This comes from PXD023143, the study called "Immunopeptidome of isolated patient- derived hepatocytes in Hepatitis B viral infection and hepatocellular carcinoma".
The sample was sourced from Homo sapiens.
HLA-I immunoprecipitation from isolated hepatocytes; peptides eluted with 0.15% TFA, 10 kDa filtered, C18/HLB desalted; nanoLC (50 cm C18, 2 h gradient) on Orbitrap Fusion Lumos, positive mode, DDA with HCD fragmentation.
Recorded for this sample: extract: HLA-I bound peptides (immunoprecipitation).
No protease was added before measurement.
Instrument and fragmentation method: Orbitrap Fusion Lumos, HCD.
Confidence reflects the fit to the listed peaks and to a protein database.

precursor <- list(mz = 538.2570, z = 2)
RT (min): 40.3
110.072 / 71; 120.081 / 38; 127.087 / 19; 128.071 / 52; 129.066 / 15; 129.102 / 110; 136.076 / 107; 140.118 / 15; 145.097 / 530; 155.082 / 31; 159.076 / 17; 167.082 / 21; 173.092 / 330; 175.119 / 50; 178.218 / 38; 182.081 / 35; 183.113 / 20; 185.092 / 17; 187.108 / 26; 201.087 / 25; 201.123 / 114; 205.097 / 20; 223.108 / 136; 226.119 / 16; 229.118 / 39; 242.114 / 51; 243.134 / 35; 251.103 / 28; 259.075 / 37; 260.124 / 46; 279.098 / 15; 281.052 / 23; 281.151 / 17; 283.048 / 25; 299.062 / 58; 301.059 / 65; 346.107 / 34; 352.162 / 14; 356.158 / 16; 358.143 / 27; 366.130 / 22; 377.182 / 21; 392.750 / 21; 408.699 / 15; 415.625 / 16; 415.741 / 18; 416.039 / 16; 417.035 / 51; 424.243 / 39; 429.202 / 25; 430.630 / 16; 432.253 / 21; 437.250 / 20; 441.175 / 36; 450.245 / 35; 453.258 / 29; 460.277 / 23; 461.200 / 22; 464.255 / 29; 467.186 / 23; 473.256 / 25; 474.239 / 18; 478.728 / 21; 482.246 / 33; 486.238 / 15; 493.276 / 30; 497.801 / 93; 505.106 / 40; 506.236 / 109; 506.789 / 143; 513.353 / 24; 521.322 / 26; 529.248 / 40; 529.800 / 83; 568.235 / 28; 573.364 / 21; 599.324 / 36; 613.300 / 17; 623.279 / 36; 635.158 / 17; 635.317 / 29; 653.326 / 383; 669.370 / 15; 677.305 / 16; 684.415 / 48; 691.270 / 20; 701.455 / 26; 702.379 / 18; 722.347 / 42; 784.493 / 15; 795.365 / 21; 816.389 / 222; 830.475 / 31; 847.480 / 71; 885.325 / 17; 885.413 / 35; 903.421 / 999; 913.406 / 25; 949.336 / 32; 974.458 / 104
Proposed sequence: TASYDTRVY [99%]
PTMs: none
Monoisotopic mass: 1074.4982 Da
Precursor mass error: +1.2 ppm
Explained intensity: 55%
Taxon: Homo sapiens
Precursor neutral mass: 1074.499 Da
Order taken from the database: D5-T6
Fragment annotation: {"903.421": "y7", "145.097": "a2", "653.326": "y5", "173.092": "b2", "816.389": "y6", "223.108": "SY-CO internal", "136.076": "Y immonium", "974.458": "y8", "242.114": "b3-H2O", "260.124": "b3", "529.248": "precursor-H2O 2+", "182.081": "y1", "885.413": "y7-H2O", "155.082": "b2-H2O", "635.317": "y5-H2O", "251.103": "SY internal", "366.130": "SYD internal", "795.365": "b7", "478.728": "y8-H2O 2+", "437.250": "y3", "159.076": "AS internal", "281.151": "y2", "279.098": "YD internal", "408.699": "y6 2+"}